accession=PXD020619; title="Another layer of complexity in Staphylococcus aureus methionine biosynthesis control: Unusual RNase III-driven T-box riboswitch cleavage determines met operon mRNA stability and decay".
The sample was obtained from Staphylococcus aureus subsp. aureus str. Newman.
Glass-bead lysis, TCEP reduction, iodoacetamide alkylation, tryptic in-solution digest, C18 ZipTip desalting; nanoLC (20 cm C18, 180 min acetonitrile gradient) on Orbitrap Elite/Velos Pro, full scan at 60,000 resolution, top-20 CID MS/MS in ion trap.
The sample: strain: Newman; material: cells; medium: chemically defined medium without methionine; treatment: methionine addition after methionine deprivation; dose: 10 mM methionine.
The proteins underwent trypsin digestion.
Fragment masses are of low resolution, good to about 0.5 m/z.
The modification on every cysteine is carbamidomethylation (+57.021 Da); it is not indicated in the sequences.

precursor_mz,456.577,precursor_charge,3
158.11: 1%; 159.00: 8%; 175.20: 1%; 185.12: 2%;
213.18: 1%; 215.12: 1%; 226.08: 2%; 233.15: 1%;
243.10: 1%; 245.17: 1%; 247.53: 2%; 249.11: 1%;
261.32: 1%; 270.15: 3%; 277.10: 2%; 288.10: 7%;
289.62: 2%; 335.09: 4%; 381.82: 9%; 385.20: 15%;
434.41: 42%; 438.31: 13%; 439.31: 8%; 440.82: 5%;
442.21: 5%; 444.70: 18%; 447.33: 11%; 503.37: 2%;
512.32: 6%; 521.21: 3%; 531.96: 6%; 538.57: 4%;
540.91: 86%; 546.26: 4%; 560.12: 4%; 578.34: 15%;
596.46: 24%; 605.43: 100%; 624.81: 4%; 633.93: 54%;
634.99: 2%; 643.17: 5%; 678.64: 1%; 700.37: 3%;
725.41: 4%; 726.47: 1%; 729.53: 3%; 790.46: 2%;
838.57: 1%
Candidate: TGEGGKLFGSVSTK, firm, 99%
Monoisotopic mass: 1366.7092 Da; Bonds covered: 8 of 13; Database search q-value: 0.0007; Protein: Large ribosomal subunit protein bL9 (rplI, A6QD54); Position in protein: 83-96; Species: Staphylococcus aureus; Neutral mass: 1366.709 Da
What each peak is:
159.00  b2
270.15  b3-H2O
288.10  b3
289.62  y6^2
335.09  y3
434.41  y4
521.21  y5
531.96  y11-H2O^2
540.91  y11^2
578.34  y6
596.46  y12-H2O^2
605.43  y12^2
624.81  y13-H2O^2
633.93  y13^2
643.17  b7
725.41  y7
726.47  y7+i